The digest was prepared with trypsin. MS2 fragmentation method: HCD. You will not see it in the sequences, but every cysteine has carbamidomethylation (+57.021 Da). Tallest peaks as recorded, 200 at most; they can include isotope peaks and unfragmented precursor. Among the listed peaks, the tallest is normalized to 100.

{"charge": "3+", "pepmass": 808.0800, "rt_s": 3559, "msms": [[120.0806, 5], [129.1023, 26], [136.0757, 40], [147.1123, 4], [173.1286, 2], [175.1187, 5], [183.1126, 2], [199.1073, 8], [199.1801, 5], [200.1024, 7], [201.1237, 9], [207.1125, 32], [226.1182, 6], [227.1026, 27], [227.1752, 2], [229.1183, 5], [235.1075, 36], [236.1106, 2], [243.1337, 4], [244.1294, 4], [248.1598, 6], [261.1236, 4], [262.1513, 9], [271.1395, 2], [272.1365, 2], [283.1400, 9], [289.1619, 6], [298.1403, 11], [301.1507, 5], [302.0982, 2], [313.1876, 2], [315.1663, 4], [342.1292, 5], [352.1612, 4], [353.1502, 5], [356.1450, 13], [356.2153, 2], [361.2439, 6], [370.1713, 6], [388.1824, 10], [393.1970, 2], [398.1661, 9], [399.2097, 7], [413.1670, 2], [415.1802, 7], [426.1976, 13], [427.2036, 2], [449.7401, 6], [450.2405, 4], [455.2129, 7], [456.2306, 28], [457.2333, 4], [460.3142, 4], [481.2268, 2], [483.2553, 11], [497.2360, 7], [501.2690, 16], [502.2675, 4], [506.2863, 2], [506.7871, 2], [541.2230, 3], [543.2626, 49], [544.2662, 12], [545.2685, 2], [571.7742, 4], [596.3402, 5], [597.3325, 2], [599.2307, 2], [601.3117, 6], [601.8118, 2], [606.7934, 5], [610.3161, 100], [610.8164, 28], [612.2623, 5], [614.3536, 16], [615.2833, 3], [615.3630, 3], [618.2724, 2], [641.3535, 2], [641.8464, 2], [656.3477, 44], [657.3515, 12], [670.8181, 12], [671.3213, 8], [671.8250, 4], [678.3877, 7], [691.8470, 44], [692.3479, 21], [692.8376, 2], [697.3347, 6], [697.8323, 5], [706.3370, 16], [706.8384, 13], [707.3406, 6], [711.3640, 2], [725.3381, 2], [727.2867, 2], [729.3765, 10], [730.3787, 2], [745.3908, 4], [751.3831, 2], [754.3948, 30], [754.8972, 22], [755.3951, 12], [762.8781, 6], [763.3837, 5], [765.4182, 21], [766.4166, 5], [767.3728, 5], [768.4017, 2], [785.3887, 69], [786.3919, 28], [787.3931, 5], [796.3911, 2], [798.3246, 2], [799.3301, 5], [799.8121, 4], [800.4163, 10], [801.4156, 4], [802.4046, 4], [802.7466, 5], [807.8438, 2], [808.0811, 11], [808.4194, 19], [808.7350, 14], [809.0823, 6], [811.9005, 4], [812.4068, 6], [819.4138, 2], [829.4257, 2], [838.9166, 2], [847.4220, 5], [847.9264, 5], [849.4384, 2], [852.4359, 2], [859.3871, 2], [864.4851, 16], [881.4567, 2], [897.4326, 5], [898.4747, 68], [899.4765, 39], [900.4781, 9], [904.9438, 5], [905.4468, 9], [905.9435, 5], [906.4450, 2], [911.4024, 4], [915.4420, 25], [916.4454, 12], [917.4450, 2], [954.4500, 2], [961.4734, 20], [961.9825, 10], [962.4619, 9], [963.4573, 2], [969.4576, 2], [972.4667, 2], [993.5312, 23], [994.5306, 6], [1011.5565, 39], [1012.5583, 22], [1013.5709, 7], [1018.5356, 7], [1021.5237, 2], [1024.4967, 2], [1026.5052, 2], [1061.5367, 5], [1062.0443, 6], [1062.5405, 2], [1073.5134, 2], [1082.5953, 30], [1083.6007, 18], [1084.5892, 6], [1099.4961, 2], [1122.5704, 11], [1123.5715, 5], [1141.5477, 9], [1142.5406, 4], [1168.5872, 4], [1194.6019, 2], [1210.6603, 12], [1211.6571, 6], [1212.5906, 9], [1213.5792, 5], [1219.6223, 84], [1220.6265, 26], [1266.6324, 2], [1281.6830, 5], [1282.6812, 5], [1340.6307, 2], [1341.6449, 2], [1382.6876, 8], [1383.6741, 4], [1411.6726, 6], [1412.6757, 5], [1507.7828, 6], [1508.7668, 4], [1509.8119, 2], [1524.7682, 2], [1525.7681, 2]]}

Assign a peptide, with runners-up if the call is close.
GN(+0.98)KSILDADPEAQALLEISGHSR
Assignment confidence: 99%

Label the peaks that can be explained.
- int. PEAQAL, 610.3161
- y7, 785.3887
- y8, 898.4747
- y5, 543.2626
- y6, 656.3477
- y9, 1011.5565
- y8 13C, 899.4765
- y10, 1082.5953
- y14^2, 754.3948
- y4, 456.2306
- y7 13C, 786.3919
- int. PE, 227.1026
- b9, 915.4420
- y14^2 13C, 754.8972
- y9 13C, 1012.5583
- y18^2, 961.4734
- p^3 13C, 808.4194
- y10 13C, 1083.6007
- b6, 614.3536
- b14^2, 706.3370
- b5, 501.2690
- int. PEAQ, 426.1976
- b14^2 13C, 706.8384
- y5 13C, 544.2662
- y11, 1210.6603
- y6 13C, 657.3515
- y14^2 13C2, 755.3951
- b13^2, 670.8181
- b9 13C, 916.4454
- p^3, 808.0811
- b5-H2O, 483.2553
- int. PEA, 298.1403
- b4, 388.1824
- y18^2 13C, 961.9825
- b8, 800.4163
- b7, 729.3765
- y8 13C2, 900.4781
- y17^2 13C, 905.4468
- int. SI, 201.1237
- y2, 262.1513
- b3-H2O, 283.1400
- b11, 1141.5477
- b13^2 13C, 671.3213
- int. PE-CO, 199.1073
- int. LDAD, 415.1802
- int. AQ, 200.1024
- y3, 399.2097
- int. PEAQA, 497.2360
- b14-H2O^2, 697.3347
- y11 13C, 1211.6571
- b4-H2O, 370.1713
- b14^2 13C2, 707.3406
- y8^2, 449.7401
- y14, 1507.7828
- b15^2, 762.8781
- y20^2 13C, 1062.0443
- b14, 1411.6726
- y15^2 13C, 812.4068
- y7 13C2, 787.3931
- b15^2 13C, 763.3837
- b14-H2O^2 13C, 697.8323
- y1, 175.1187
- y7-H2O, 767.3728
- y12 13C, 1282.6812
- int. IL-CO, 199.1801
- y20^2, 1061.5367
- y17^2 13C2, 905.9435
- y12, 1281.6830
- b3, 301.1507
- y16^2 13C, 847.9264
- b12^2, 606.7934
- int. LD, 229.1183
- y16^2, 847.4220
- y17^2, 904.9438
- b9-H2O, 897.4326
- b14 13C, 1412.6757
- b6-H2O, 596.3402
- int. DPE, 342.1292
- y14-H2O^2, 745.3908
- int. LE, 243.1337
- b8 13C, 801.4156
- y4 13C, 457.2333
- p-NH3^3, 802.4046
- int. N(+0.98)K, 244.1294
- y15^2, 811.9005
- b13^2 13C2, 671.8250
- a14, 1383.6741
- b5 13C, 502.2675
- y8^2 13C, 450.2405
- int. IL, 227.1752
- y20^2 13C2, 1062.5405
- b13 13C, 1341.6449
- int. SI-CO, 173.1286
- y8-NH3, 881.4567
- y9^2 13C, 506.7871
- b7 13C, 730.3787
- int. QAL, 313.1876
- int. ADPE, 413.1670
- int. PEAQ 13C, 427.2036
- b9 13C2, 917.4450
- y9^2, 506.2863
- y5 13C2, 545.2685
- int. DAD, 302.0982
- int. LLE, 356.2153
- y7^2, 393.1970
- b16^2, 819.4138
- b13, 1340.6307
- y12^2, 641.3535
- b15, 1524.7682
- int. SI-H2O, 183.1126
- y5^2, 272.1365
- b15 13C, 1525.7681
- b7-H2O, 711.3640
- int. AQA, 271.1395
- y17^2 13C3, 906.4450
- y16-NH3^2, 838.9166

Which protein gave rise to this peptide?
MTOR-associated protein MEAK7 (MEAK7, Q6P9B6), residues 422 to 444.

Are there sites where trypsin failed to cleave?
Yes, 1; the enzyme did not cut after K3.

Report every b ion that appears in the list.
b3, b4, b5, b6, b7, b8, b9, b11, b12, b13, b14, b15 and b16.

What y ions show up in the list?
y1, y2, y3, y4, y5, y6, y7, y8, y9, y10, y11, y12, y14, y15, y16, y17, y18 and y20.